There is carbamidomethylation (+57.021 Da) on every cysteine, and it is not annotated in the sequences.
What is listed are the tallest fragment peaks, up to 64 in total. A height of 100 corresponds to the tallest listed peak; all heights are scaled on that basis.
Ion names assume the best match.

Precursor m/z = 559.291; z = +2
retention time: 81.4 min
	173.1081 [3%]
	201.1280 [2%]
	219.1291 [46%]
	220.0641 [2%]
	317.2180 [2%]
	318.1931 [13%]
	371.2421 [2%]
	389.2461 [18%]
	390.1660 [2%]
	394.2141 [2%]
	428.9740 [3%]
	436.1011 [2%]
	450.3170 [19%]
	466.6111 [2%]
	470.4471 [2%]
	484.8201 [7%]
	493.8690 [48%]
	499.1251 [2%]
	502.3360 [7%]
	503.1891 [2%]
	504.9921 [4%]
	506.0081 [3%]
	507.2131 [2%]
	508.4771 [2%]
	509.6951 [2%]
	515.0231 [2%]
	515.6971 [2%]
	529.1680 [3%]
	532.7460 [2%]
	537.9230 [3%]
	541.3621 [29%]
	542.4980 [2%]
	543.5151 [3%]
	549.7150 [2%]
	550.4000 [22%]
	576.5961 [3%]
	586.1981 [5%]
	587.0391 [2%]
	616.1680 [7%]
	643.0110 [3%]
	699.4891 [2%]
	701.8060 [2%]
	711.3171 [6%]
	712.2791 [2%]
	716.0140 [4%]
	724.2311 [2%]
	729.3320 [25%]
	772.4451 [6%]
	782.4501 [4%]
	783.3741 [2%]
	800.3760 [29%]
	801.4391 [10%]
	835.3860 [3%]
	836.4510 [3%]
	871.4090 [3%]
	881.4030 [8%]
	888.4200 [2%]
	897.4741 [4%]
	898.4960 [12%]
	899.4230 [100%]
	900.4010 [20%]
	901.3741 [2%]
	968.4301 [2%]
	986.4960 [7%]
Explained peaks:
899.42,b9
219.13,y2
800.38,b8
729.33,b7
389.25,y4
318.19,y3
801.44,y8
881.40,b9-H2O
502.34,y5
986.50,b10
711.32,b7-H2O
968.43,b10-H2O
783.37,b8-NH3
371.24,y4-H2O
201.13,y2-H2O
Best candidate: TQSPDSLAVSL
Confidence in the match: 99%
Mods: none
Protein match: Immunoglobulin kappa variable 4-1 (IGKV4-1, P06312)
Protein positions: 25-35
Specificity: one end was not made by the enzyme
Order not fixed by the main ion series: T1-S3, P4-S6

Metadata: Material from Homo sapiens was analysed. Sample details: method: Orbitrap Fusion Lumos, chymotrypsin digest, CID. Digestion protease: chymotrypsin. Fragmentation mode: CID.